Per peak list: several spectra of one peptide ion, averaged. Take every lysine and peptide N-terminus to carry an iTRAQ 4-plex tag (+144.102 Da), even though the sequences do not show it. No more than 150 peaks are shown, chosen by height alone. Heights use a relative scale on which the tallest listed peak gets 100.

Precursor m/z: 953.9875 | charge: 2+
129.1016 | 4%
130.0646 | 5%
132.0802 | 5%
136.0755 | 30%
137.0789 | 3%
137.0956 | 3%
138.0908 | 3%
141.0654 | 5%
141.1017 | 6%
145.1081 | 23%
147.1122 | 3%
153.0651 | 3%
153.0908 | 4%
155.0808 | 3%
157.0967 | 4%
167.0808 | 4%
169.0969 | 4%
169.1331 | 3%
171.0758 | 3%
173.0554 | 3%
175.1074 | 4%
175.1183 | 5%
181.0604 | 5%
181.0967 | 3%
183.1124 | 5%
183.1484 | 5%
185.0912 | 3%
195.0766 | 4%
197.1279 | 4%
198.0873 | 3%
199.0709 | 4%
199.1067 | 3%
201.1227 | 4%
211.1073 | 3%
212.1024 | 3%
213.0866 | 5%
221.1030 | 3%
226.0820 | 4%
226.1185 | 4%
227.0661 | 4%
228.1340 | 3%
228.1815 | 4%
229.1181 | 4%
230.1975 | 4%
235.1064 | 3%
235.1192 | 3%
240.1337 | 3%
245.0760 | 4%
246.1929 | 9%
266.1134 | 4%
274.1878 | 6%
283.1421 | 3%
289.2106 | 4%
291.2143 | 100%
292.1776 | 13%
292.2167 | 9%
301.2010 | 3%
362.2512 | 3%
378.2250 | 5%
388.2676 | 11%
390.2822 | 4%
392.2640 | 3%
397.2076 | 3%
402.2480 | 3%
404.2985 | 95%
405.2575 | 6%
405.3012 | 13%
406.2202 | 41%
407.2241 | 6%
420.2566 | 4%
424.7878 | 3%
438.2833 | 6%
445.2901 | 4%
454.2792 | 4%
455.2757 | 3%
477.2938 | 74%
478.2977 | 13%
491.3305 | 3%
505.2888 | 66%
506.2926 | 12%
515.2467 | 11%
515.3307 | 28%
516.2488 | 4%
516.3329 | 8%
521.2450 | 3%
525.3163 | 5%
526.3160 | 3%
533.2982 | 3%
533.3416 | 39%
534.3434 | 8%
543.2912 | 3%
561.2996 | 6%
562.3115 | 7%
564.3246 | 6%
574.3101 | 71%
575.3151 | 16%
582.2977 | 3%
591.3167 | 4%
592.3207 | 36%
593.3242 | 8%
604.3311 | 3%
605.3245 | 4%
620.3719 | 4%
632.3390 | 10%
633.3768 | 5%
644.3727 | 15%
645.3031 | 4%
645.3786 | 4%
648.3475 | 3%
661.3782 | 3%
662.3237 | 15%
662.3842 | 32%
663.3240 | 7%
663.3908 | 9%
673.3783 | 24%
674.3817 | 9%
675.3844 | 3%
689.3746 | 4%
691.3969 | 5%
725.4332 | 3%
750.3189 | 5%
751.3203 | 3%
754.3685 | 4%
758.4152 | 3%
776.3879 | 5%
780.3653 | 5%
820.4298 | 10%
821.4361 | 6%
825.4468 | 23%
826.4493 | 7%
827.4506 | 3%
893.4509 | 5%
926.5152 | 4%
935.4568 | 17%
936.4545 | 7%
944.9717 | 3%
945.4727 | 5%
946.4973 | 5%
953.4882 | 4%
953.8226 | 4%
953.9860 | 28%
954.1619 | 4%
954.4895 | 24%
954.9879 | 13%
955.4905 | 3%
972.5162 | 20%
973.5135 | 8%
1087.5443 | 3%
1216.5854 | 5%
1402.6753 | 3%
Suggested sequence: FNVSVEDFYEELK
Match confidence: very strong
Mods: only the fixed ones | Chemical formula: C83[13C]6H131N17[15N]2O27 | Residues whose order the peaks leave open: none
Matched peaks: immonium Y = 136.0755, immonium Y+i = 137.0789, intact tag = 145.1081, internal VE-CO = 201.1227, internal VE-H2O = 211.1073, internal ED-H2O = 227.0661, internal VE = 229.1181, internal ED = 245.0760, y1-NH3 = 274.1878, y1 = 291.2143, b1 = 292.1776, y1+i = 292.2167, a2 = 378.2250, y2 = 404.2985, y2+i = 405.3012, b2 = 406.2202, b2+i = 407.2241, a3 = 477.2938, a3+i = 478.2977, b3 = 505.2888, b3+i = 506.2926, y3-H2O = 515.3307, y3-H2O+i = 516.3329, y3 = 533.3416, y3+i = 534.3434, a4 = 564.3246, b4-H2O = 574.3101, b4-H2O+i = 575.3151, b4 = 592.3207, b4+i = 593.3242, y4-H2O = 644.3727, y4-H2O+i = 645.3786, y4 = 662.3842, y4+i = 663.3908, b5-H2O = 673.3783, b5-H2O+i = 674.3817, b5-H2O+2i = 675.3844, b6 = 820.4298, b6+i = 821.4361, y5 = 825.4468, y5+i = 826.4493, y5+2i = 827.4506, b7 = 935.4568, b7+i = 936.4545, precursor-NH3²⁺ = 945.4727, precursor²⁺ = 953.9860, precursor²⁺+i = 954.4895, precursor²⁺+2i = 954.9879, precursor²⁺+3i = 955.4905, y6 = 972.5162, y6+i = 973.5135, y7 = 1087.5443, y8 = 1216.5854, y10 = 1402.6753

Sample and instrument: The sample material stems from Plasmodium falciparum. Ion dissociation was performed by HCD.